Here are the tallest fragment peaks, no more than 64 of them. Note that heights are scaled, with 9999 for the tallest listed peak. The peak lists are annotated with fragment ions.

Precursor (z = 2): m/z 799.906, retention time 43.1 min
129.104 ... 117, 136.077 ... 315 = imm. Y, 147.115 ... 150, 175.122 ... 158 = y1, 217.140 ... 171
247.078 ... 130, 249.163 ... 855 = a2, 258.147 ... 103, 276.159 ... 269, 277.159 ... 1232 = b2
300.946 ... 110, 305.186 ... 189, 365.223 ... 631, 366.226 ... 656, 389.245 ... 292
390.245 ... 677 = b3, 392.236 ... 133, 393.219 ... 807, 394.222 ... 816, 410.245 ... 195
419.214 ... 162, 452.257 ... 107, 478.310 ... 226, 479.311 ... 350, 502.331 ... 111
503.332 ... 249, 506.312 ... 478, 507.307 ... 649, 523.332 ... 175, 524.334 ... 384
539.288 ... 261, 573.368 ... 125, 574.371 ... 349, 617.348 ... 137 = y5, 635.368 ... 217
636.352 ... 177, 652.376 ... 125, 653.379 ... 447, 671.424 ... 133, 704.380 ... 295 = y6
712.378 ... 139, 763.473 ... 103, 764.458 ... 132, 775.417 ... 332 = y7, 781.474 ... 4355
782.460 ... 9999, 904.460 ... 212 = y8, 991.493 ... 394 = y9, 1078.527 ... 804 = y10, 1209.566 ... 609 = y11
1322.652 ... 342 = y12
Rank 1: YIIMSSEASSNLQR (confidence 99%)
Calculated monoisotopic mass: 1597.7770 Da | Matched intensity: 21% | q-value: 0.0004 | Observed mass: 1597.797 Da | Cleavage: one end was not made by the enzyme | Order not shown by the fragments: Y1-I2, S10-Q13

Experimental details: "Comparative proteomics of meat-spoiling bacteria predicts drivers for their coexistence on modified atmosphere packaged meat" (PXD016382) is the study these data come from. Experimental condition: material: bacterial cells; medium: meat simulation medium; time: exponential growth phase. The protein sample was treated with trypsin for digestion. How were the spectra acquired? On Q Exactive HF-X, using HCD.